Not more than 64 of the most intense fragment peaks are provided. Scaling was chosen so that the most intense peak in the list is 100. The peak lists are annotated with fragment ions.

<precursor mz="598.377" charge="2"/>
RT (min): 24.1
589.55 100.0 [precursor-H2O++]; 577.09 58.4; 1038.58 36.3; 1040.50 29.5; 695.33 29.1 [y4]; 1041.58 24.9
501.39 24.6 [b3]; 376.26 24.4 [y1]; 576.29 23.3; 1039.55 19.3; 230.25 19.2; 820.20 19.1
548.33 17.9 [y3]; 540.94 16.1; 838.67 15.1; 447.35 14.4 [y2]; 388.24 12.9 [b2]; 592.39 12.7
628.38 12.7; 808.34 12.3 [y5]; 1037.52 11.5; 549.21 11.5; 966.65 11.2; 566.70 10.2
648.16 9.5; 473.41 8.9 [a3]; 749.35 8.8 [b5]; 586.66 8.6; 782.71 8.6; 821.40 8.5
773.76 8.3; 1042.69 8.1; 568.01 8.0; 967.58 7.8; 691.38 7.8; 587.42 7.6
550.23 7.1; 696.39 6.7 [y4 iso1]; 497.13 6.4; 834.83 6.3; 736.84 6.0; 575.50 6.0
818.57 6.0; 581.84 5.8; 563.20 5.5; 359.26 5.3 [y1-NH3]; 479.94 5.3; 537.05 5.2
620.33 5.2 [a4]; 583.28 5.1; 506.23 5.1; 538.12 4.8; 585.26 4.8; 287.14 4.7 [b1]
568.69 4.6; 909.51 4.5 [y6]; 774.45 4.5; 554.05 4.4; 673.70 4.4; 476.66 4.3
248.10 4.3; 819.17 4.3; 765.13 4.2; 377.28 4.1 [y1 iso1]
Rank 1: [TMT6plex]-GTIFTAK[TMT6plex]
P(correct): 99%
Modifications: a TMT 6/10/11-plex tag on the N-terminus and a TMT 6/10/11-plex tag on K7 | Elemental formula: C50[13C]8H96N10[15N]2O14 | Calculated monoisotopic mass: 1194.7378 Da | Matched intensity: 35% | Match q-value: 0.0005 | Measured neutral mass: 1194.739 Da | Stretches of unproven order: none

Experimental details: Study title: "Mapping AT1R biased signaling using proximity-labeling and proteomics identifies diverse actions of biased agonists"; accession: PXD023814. Material from Homo sapiens was analysed. Digestion was done with trypsin. Fragmentation was done with CID. Expect fragment mass errors of up to 0.5 m/z.